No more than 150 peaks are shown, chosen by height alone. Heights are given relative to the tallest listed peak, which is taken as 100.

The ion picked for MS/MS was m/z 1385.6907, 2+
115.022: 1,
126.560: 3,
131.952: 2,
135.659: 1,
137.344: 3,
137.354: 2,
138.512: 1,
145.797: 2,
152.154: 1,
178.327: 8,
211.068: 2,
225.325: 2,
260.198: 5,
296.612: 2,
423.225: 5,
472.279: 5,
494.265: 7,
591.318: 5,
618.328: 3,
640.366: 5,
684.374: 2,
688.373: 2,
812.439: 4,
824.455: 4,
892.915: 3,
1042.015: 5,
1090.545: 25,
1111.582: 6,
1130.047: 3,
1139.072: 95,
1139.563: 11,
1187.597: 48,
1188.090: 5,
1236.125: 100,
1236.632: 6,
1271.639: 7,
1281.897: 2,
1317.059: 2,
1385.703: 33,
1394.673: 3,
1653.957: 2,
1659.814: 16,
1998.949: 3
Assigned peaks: 260.198 (y2) | 472.279 (y4) | 494.265 (b5) | 591.318 (b6) | 618.328 (PPPPTQ internal) | 640.366 (y6) | 688.373 (b7) | 824.455 (y8) | 1042.015 (y20^2) | 1090.545 (y21^2) | 1111.582 (b11) | 1139.072 (y22^2) | 1187.597 (y23^2) | 1188.090 (y23^2 isotope) | 1236.125 (y24^2) | 1236.632 (y24^2 isotope) | 1271.639 (y25^2) | 1385.703 (precursor^2) | 1394.673 (y13) | 1659.814 (y16)
Putative peptide: IDAPPPPPPTQPPAPSC[Nethylmaleimide]ASPSPAPDLK
Est. probability: 0.90
Modified residues: N-ethylmaleimide on C17 | Precursor mass error: -0.5 ppm | Explained intensity: 85% | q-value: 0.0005 | From protein: Actin cytoskeleton-regulatory complex protein PAN1 (FGENESH: predicted gene_11.110, A0A0K3CLC6) | Location: 569-595 | Taxon: Rhodotorula toruloides | Precursor neutral mass: 2769.367 Da | Residues whose order the peaks leave open: I1-D2, P8-Q11, P12-A14, P15-S19, P20-S21, P22-A23, P24-D25, L26-K27

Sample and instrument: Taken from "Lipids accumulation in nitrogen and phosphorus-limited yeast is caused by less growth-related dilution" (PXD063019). Organisms in this study: Yarrowia lipolytica and Rhodotorula toruloides. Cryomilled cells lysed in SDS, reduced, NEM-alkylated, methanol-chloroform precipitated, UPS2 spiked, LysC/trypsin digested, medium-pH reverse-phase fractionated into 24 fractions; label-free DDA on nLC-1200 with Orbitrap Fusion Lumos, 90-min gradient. Recorded for this sample: strain: IFO0880; material: cells; method: label-free data-dependent acquisition, Orbitrap Fusion Lumos. Digestion: trypsin. Tandem mass spectra were obtained by HCD.